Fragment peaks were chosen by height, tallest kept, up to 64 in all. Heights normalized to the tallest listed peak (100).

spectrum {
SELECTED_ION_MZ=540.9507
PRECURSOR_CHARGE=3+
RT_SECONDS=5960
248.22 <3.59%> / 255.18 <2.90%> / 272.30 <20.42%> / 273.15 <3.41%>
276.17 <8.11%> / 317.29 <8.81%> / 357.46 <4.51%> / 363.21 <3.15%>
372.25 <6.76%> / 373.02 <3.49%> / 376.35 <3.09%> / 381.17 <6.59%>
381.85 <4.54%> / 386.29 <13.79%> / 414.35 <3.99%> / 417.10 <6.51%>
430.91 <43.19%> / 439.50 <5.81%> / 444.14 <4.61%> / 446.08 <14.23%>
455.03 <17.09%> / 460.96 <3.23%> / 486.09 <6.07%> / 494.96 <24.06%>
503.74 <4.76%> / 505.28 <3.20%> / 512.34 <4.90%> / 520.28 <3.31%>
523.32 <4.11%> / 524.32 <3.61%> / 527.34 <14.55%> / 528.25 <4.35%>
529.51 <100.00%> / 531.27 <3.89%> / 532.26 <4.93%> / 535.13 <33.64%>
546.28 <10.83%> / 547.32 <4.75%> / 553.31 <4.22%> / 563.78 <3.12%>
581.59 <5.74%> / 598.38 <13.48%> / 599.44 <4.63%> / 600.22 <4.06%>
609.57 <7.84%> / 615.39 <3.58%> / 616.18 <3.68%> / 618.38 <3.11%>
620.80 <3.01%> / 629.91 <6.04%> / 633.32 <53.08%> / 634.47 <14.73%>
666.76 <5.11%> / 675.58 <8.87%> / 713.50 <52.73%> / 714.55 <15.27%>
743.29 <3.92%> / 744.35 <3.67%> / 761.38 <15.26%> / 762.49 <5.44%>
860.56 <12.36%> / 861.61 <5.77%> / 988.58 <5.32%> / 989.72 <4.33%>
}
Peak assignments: y2 at 272.30; y3 at 386.29; y4 at 546.28; y5 at 633.32; y5^2 at 317.29; y6 at 761.38; y6^2 at 381.17; y7^2 at 455.03; y8^2 at 512.34; b2 at 414.35; b3 at 527.34; b4 at 598.38; b5 at 713.50; b6 at 860.56; b6^2 at 430.91; b7 at 988.58; b7^2 at 494.96; b9^2 at 618.38; b10^2 at 675.58; y2-17 at 255.18; b8-18^2 at 529.51; precursor-18^3 at 535.13; y4 iso1 at 547.32; b4 iso1 at 599.44; y5 iso1 at 634.47; b5 iso1 at 714.55; y6 iso1 at 762.49; b6 iso1 at 861.61
Assignment: [TMT6plex]-ALLADFQSC[Carbamidomethyl]NPR
Confidence: very strong
Modifications: a TMT 6/10/11-plex tag on the N-terminus and carbamidomethylation on C9
Calculated monoisotopic mass: 1619.8293 Da
Precursor error: +0.6 ppm
Explained intensity: 75%
Source protein: E3 ubiquitin-protein ligase (PAPYR_5673, A0ABQ8UGX6)
Neutral mass: 1619.830 Da

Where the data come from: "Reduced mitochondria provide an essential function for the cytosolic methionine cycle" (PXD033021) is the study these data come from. Derived from Paratrimastix pyriformis. Sample details: material: cells; tmt channels: differential centrifugation subcellular fractions (LOPIT). The digesting enzyme was trypsin. Instrument: Orbitrap Fusion; fragmentation: CID. Expect fragment mass errors of up to 0.5 m/z.